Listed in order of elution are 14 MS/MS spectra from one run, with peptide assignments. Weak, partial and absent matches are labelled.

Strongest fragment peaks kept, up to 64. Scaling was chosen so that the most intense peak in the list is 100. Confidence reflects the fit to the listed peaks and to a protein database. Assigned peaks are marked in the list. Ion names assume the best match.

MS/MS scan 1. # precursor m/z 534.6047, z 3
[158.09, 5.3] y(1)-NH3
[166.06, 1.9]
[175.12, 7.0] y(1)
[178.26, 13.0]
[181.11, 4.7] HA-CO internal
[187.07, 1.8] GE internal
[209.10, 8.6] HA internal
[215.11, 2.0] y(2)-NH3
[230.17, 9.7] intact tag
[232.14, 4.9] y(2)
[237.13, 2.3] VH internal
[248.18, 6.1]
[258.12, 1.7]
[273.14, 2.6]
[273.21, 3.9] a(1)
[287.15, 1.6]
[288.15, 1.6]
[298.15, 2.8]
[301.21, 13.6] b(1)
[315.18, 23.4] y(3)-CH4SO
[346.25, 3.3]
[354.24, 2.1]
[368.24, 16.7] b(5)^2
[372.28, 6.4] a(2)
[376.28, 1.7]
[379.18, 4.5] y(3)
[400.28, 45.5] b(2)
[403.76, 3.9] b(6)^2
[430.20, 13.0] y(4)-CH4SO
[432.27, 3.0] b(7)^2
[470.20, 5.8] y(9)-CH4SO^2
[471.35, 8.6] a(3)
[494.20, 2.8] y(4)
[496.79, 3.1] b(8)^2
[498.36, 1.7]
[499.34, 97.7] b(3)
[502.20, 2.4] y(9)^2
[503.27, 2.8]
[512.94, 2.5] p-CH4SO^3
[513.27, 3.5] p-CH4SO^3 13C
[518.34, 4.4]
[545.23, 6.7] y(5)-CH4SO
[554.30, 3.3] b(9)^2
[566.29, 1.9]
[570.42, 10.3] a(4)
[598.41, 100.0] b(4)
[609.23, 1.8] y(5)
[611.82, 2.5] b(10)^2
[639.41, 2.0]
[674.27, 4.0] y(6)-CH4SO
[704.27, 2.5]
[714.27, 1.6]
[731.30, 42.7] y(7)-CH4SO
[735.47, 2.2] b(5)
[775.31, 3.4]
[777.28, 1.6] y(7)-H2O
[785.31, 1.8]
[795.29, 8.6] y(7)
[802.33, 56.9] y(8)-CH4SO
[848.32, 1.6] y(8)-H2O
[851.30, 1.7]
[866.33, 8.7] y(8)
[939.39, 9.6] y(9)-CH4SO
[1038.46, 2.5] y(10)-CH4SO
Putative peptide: [TMT6plex]-AVVVHAGEDDM[Oxidation]GR isolated at M+1
Match probability: 99%
PTMs: a TMT 6/10/11-plex tag on the N-terminus and oxidation on M11
Formula: C63[13C]4H110N19[15N]O23S
Backbone bonds with an ion: 12 of 12
Observed mass: 1600.792 Da (M+1 peak)
Residues the ladder does not order: none

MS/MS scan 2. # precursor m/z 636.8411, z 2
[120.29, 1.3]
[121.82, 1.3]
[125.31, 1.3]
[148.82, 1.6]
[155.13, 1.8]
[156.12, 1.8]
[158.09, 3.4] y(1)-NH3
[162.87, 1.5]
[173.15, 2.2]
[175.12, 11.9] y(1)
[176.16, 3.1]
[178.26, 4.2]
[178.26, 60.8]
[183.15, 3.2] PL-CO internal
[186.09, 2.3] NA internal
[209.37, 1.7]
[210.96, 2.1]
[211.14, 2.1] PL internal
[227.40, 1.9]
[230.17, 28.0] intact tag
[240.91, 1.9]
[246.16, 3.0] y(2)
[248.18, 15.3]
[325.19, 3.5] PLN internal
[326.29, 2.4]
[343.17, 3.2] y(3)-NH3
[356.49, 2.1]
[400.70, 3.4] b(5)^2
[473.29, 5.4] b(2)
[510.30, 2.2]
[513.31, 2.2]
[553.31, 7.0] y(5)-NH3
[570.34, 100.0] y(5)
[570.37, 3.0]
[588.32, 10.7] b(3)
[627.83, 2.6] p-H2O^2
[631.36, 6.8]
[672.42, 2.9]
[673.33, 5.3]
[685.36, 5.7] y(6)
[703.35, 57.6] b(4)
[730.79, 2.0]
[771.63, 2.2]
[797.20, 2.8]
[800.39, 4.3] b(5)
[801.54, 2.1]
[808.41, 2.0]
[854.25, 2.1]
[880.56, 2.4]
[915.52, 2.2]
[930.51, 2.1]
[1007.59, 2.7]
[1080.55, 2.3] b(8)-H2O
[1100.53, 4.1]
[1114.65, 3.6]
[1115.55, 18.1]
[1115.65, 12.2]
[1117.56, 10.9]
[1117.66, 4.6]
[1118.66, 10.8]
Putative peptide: K[TMT6plex]DDDPLNAR
Match probability: 55%
Also possible: [TMT6plex]-KDDDPLNAR 20%
Observed mass: 1271.668 Da

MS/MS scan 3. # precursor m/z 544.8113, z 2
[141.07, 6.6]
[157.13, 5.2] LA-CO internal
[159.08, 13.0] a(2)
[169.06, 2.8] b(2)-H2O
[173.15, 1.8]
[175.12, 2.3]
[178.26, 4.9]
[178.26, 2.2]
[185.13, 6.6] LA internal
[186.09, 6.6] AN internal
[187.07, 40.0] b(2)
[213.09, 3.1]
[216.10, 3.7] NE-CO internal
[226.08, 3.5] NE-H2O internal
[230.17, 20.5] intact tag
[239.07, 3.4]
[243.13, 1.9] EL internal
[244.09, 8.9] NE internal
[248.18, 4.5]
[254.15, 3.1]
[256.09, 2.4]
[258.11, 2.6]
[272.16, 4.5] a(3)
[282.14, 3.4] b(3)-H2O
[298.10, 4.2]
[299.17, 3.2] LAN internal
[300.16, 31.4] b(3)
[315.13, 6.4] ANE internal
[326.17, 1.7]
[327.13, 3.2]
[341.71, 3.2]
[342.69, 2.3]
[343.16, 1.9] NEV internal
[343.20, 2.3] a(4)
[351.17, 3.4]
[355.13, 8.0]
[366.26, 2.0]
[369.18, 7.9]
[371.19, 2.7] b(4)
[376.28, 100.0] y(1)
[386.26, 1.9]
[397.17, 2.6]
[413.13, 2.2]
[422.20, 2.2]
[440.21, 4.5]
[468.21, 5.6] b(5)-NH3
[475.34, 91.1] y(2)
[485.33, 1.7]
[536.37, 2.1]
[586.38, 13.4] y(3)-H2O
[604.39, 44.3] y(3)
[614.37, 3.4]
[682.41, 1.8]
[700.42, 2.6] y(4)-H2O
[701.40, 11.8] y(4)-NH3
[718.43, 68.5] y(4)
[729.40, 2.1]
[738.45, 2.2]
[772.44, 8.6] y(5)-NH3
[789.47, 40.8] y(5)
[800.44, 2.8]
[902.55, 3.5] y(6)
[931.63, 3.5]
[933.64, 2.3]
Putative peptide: GELANEVK[TMT6plex]
Match probability: 99%
PTMs: a TMT 6/10/11-plex tag on K8
Formula: C44[13C]4H82N11[15N]O16
Backbone bonds with an ion: 6 of 7
Observed mass: 1087.608 Da
Residues the ladder does not order: G1-E2

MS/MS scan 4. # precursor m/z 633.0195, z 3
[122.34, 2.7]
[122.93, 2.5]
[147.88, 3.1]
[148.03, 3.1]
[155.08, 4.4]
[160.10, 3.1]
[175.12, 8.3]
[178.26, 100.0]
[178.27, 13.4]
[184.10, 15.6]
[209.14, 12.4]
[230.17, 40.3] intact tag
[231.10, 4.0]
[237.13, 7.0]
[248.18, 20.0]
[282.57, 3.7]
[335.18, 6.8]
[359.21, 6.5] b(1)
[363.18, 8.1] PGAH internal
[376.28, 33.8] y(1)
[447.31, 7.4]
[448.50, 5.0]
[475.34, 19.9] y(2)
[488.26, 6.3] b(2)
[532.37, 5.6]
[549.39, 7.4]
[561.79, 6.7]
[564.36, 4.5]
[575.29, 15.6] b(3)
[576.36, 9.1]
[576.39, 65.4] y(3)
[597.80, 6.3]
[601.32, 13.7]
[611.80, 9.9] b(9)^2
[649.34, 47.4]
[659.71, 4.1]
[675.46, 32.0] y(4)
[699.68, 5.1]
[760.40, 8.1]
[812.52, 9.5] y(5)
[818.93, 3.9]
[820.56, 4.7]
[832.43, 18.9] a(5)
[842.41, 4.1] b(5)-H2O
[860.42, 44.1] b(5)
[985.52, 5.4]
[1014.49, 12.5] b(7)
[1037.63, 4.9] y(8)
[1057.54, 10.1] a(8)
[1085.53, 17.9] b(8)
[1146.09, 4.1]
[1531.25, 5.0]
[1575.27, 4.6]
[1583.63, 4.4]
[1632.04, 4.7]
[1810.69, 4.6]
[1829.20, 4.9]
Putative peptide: [TMT6plex]-EESGK[Succinyl]PGAHVTVK[TMT6plex]
Match probability: 90%
PTMs: a TMT 6/10/11-plex tag on the N-terminus, succinylation on K5 and a TMT 6/10/11-plex tag on K13
Formula: C77[13C]8H139N19[15N]2O27
Backbone bonds with an ion: 10 of 12
Observed mass: 1896.037 Da
Residues the ladder does not order: G4-K5, P6-G7

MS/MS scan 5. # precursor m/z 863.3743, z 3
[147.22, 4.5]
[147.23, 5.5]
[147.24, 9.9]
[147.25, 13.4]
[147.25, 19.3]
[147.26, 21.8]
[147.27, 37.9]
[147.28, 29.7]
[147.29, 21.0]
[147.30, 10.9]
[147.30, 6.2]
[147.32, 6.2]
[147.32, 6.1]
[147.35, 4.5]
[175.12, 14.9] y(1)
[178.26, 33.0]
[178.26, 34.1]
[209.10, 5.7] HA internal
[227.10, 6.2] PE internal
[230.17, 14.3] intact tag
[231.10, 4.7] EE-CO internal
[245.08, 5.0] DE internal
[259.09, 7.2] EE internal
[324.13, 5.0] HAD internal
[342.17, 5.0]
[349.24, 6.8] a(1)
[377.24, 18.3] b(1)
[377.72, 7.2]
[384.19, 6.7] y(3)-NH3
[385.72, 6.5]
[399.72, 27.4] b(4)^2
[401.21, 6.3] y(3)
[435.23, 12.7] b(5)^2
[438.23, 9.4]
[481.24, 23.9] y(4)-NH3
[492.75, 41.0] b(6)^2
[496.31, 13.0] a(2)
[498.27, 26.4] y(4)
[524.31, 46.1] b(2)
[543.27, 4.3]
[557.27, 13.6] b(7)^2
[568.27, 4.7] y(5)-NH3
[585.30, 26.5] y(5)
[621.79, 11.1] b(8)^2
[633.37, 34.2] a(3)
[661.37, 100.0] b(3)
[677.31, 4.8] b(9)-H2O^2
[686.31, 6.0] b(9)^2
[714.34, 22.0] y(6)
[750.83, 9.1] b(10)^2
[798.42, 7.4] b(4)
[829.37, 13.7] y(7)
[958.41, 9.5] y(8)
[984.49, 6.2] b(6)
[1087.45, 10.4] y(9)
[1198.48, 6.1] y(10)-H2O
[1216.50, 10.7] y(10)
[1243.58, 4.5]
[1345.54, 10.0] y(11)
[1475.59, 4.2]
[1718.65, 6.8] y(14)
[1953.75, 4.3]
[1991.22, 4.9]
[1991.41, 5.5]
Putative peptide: [TMT6plex]-FFHHADEEEEEEDESPPER isolated at M+1
Match probability: 99%
PTMs: a TMT 6/10/11-plex tag on the N-terminus
Formula: C108[13C]4H156N27[15N]O43
Backbone bonds with an ion: 17 of 18
Organism: Cricetulus griseus
Observed mass: 2587.101 Da (M+1 peak)
Residues the ladder does not order: P17-E18

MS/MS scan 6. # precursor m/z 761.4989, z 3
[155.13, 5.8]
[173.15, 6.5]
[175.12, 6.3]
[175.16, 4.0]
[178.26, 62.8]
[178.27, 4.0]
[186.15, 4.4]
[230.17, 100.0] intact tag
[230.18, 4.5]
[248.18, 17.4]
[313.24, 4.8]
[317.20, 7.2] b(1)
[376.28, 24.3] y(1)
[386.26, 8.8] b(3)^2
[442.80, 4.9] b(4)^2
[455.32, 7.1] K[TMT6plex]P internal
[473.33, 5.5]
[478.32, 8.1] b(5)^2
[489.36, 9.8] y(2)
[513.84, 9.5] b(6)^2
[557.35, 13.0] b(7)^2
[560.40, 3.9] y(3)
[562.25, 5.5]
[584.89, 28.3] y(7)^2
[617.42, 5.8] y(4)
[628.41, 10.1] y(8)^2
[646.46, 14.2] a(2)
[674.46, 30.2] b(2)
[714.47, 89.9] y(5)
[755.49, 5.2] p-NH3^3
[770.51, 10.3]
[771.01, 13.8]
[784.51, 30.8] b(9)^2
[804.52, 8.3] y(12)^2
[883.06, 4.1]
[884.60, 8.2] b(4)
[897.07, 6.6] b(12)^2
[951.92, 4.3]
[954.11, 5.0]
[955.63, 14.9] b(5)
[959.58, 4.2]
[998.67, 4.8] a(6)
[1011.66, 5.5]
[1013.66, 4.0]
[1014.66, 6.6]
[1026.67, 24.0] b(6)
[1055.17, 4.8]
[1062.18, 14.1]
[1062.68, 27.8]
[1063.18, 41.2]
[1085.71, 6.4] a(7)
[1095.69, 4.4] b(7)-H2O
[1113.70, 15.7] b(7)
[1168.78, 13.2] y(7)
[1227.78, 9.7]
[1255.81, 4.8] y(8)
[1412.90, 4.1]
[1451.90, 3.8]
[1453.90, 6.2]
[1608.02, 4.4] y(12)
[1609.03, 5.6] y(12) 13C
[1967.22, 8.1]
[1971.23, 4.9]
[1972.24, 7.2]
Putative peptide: [TMT6plex]-SK[TMT6plex]PLAASPK[TMT6plex]PGALK[TMT6plex] isolated at M+1
Match probability: 99%
PTMs: a TMT 6/10/11-plex tag on the N-terminus, a TMT 6/10/11-plex tag on K2, a TMT 6/10/11-plex tag on K9 and a TMT 6/10/11-plex tag on K14
Formula: C94[13C]16H189N21[15N]4O25
Backbone bonds with an ion: 12 of 13
Observed mass: 2281.475 Da (M+1 peak)
Residues the ladder does not order: P8-K9

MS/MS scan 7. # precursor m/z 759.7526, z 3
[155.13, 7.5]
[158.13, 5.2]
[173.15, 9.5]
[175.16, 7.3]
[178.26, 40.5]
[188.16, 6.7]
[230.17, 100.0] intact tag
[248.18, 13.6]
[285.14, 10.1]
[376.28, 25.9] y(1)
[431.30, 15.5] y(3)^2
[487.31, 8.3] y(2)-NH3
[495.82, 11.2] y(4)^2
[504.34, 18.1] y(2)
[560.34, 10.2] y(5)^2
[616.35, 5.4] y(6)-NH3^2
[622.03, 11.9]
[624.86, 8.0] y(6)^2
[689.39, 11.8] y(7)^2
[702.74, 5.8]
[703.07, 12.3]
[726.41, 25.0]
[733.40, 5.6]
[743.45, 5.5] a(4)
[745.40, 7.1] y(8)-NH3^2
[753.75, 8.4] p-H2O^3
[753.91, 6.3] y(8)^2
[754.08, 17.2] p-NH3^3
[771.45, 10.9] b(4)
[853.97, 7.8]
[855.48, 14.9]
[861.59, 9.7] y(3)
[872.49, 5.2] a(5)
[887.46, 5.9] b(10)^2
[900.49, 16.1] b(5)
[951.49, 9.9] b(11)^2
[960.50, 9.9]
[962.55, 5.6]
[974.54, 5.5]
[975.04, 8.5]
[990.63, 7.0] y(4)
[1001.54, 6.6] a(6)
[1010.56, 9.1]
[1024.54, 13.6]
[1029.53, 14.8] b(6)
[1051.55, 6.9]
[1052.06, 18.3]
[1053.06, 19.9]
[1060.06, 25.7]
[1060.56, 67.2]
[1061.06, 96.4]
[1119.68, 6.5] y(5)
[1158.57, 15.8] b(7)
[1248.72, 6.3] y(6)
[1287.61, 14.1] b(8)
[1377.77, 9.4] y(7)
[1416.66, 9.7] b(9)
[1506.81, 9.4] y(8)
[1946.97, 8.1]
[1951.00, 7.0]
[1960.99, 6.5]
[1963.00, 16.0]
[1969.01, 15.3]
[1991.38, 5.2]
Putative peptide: [TMT6plex]-ALEK[Succinyl]EEEEEK[TMT6plex]QK[TMT6plex]
Match probability: 85%
PTMs: a TMT 6/10/11-plex tag on the N-terminus, succinylation on K4, a TMT 6/10/11-plex tag on K10 and a TMT 6/10/11-plex tag on K12
Formula: C90[13C]12H168N19[15N]3O35
Backbone bonds with an ion: 8 of 11
Observed mass: 2276.236 Da
Residues the ladder does not order: A1-K4

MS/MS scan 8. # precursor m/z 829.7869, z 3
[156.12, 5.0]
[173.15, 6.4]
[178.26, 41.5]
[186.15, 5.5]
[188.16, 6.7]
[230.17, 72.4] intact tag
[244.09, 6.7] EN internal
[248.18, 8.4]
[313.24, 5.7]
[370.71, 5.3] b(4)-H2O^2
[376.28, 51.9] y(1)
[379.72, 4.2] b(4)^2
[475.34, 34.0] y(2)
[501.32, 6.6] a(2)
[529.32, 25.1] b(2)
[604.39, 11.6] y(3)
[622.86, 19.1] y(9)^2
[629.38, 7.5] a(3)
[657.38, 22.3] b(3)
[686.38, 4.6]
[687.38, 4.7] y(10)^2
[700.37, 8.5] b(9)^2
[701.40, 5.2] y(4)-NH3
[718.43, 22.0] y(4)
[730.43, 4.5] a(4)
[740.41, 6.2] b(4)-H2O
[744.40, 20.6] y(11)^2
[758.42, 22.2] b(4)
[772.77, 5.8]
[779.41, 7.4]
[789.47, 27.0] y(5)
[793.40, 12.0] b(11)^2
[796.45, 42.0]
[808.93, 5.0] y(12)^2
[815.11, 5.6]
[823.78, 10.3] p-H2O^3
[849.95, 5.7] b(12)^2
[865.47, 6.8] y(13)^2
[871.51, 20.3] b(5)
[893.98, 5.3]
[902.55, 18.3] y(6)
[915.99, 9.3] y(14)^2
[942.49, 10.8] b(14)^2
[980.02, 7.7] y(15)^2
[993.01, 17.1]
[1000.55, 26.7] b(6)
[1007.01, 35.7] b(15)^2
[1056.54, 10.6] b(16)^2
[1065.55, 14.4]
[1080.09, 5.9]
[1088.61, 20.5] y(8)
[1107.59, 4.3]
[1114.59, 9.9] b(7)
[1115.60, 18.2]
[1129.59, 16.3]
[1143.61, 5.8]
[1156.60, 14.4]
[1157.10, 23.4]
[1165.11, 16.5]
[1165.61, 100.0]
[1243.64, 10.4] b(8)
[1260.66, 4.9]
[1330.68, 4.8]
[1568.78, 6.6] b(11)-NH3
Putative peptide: [TMT6plex]-AK[Succinyl]QTLENERGELANEVK[TMT6plex]
Match probability: 90%
PTMs: a TMT 6/10/11-plex tag on the N-terminus, succinylation on K2 and a TMT 6/10/11-plex tag on K17
Formula: C100[13C]8H181N27[15N]2O37
Backbone bonds with an ion: 14 of 16
Observed mass: 2486.339 Da
Residues the ladder does not order: A1-K2, G10-E11

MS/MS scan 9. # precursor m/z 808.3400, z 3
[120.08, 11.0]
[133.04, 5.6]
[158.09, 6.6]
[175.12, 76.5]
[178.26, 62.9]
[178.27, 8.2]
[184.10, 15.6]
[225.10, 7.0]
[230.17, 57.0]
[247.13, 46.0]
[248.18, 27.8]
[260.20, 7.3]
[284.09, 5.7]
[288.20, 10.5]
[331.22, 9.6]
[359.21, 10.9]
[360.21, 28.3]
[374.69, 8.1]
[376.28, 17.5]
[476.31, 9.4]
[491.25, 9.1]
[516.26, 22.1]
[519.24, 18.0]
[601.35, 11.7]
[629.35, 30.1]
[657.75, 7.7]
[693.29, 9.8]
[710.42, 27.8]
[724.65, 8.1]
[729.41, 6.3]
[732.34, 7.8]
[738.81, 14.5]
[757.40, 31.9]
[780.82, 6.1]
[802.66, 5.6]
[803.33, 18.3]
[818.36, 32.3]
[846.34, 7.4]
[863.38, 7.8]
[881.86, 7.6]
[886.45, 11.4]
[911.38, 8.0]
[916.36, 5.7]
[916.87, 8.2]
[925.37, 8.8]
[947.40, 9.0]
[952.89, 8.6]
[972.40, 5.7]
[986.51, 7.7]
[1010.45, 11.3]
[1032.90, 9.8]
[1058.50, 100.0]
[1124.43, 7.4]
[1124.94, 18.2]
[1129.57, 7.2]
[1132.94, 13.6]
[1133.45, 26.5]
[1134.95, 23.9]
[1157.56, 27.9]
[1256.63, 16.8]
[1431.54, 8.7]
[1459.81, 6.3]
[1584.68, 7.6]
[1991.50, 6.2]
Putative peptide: no peptide assigned
Observed mass: 2421.998 Da

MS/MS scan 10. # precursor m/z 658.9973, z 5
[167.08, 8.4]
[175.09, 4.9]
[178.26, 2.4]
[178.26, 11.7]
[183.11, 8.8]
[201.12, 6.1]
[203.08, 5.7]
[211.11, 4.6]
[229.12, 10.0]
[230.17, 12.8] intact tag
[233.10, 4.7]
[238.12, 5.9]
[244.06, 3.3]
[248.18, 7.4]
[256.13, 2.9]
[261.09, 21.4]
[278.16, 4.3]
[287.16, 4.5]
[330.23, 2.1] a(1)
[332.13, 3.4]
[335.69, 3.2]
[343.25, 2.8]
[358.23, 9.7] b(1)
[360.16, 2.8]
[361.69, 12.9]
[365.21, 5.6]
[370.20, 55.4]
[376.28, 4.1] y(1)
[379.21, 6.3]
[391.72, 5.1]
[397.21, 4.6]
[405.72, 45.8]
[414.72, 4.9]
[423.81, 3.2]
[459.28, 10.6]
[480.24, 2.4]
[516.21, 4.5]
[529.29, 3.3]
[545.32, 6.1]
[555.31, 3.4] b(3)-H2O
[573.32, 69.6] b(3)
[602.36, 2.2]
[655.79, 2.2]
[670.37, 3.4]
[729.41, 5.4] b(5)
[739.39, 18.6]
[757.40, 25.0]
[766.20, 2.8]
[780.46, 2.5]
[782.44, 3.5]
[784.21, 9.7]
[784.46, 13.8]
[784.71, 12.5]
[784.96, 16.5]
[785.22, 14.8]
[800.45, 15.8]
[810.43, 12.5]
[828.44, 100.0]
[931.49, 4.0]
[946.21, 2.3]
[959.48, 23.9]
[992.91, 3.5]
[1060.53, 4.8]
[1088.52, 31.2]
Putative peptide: [TMT6plex]-QNTGVWLVK[TMT6plex]VPK[TMT6plex]YLSQQWAK[TMT6plex] isolated at M+1
Match probability: 50%
Observed mass: 3289.950 Da (M+1 peak)

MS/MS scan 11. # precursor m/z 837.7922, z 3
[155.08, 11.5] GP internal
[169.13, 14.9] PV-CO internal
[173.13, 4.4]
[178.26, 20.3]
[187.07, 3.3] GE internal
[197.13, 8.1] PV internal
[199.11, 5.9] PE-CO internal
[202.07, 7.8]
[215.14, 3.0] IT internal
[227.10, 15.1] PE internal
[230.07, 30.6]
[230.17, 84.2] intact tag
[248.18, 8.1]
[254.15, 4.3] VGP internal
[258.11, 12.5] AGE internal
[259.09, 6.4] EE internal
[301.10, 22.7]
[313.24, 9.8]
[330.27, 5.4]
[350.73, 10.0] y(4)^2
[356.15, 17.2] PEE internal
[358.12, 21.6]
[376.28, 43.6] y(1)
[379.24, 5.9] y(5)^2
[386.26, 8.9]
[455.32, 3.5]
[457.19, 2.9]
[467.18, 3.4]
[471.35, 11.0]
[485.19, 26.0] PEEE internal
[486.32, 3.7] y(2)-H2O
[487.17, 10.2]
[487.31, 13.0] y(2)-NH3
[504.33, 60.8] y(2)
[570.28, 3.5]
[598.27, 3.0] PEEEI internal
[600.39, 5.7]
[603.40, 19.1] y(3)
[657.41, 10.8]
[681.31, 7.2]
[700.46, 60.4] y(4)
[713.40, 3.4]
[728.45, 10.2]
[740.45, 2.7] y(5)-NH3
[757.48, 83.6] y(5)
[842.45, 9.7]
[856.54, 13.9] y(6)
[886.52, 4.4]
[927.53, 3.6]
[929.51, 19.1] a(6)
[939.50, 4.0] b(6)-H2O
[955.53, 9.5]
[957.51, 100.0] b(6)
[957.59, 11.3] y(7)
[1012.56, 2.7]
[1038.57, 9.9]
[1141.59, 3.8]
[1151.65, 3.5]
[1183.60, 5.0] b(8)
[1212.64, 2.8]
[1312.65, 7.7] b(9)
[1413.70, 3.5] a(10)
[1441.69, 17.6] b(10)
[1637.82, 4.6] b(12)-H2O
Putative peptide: [TMT6plex]-EAGELK[Succinyl]PEEEITVGPVQK[TMT6plex]
Match probability: 90%
PTMs: a TMT 6/10/11-plex tag on the N-terminus, succinylation on K6 and a TMT 6/10/11-plex tag on K18
Formula: C105[13C]8H185N23[15N]2O38
Backbone bonds with an ion: 11 of 17
Observed mass: 2510.355 Da
Residues the ladder does not order: E1-K6, P7-E8

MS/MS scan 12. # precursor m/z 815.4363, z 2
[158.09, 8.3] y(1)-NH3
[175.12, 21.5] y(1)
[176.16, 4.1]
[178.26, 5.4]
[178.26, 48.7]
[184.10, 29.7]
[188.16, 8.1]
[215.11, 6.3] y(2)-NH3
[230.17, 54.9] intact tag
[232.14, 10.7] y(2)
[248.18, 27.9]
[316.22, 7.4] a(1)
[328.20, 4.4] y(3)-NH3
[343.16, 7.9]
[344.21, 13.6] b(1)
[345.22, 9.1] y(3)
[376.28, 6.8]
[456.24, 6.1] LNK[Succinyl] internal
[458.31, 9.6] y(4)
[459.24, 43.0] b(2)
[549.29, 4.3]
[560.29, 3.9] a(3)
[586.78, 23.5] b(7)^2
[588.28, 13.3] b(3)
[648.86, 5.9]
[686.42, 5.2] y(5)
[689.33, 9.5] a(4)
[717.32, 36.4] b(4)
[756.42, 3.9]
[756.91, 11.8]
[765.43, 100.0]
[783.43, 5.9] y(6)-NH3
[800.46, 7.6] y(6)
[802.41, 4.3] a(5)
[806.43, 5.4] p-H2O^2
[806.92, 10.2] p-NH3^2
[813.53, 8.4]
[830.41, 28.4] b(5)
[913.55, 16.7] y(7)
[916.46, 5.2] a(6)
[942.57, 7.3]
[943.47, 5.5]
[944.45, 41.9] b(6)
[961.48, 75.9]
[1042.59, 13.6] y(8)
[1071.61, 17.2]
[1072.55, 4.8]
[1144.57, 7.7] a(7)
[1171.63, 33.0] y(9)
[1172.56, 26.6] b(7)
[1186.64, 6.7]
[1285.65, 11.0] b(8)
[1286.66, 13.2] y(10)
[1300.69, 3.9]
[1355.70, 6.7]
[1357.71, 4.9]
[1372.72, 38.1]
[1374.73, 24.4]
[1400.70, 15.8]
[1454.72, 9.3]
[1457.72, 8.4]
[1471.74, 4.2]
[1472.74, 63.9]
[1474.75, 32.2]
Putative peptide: [TMT6plex]-NDEELNK[Succinyl]LLGR
Match probability: 90%
PTMs: a TMT 6/10/11-plex tag on the N-terminus and succinylation on K7
Formula: C66[13C]4H117N18[15N]O25
Backbone bonds with an ion: 10 of 10
Observed mass: 1628.858 Da
Residues the ladder does not order: none

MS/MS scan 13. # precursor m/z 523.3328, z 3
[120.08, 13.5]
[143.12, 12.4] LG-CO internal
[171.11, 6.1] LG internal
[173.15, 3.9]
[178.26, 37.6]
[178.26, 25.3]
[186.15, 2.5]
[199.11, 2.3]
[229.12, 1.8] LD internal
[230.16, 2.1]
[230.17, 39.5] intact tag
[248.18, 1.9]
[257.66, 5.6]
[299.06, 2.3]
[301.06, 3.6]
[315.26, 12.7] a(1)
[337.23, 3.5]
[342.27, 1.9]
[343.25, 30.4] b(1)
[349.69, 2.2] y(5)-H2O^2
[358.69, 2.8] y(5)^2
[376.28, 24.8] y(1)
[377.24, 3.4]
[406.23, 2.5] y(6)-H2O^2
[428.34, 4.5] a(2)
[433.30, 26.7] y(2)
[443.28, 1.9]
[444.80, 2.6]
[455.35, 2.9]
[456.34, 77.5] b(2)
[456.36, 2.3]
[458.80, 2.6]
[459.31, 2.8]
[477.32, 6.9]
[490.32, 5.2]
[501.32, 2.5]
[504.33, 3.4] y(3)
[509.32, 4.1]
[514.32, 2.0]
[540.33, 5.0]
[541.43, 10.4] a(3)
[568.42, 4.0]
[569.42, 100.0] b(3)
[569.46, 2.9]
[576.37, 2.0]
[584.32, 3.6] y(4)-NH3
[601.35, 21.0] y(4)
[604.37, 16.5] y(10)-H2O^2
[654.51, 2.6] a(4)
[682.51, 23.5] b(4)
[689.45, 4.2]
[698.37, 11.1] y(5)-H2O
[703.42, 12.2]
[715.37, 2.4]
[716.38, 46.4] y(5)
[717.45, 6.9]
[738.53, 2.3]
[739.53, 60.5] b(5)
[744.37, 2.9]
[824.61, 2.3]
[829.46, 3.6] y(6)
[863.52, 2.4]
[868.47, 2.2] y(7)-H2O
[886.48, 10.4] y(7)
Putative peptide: [TMT6plex]-ILLLGLDN[Ammonia-loss]AGK[TMT6plex]
Match probability: 65%
Also possible: [TMT6plex]-ILILGLDN[Ammonia-loss]AGK[TMT6plex] 5%
Observed mass: 1566.977 Da

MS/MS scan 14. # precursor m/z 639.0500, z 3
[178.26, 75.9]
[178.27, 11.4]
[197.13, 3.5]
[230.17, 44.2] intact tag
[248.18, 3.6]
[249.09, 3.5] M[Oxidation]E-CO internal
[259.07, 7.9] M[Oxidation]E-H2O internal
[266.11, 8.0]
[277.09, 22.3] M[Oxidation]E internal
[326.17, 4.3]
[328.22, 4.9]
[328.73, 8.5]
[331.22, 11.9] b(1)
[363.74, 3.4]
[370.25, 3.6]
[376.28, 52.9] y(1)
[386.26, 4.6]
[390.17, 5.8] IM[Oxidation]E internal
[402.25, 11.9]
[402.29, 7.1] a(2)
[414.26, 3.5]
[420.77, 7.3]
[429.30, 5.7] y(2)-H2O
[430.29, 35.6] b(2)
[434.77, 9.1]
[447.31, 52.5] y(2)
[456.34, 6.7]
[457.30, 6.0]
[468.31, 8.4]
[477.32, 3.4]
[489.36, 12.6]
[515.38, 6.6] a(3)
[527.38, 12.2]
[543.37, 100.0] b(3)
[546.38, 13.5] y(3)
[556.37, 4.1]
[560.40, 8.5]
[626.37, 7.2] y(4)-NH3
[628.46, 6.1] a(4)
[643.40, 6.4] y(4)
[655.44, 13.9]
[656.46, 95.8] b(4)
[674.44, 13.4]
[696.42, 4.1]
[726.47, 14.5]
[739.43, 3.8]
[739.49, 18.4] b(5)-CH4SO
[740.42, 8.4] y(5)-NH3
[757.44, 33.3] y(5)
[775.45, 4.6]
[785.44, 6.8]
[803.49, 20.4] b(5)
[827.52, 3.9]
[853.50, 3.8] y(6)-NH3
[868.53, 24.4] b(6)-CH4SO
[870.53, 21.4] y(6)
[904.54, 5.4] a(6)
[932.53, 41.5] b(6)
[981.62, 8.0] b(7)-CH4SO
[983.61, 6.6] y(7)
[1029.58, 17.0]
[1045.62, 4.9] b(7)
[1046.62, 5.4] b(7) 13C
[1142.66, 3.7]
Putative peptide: [TMT6plex]-TVLIM[Oxidation]ELINN[Ammonia-loss]VAK[TMT6plex]
Match probability: 75%
Observed mass: 1914.128 Da

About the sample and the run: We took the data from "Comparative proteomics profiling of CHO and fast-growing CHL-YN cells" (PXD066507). Sample: Cricetulus griseus. The proteins underwent trypsin digestion. MS instrument: Orbitrap Fusion Lumos | fragmentation: HCD.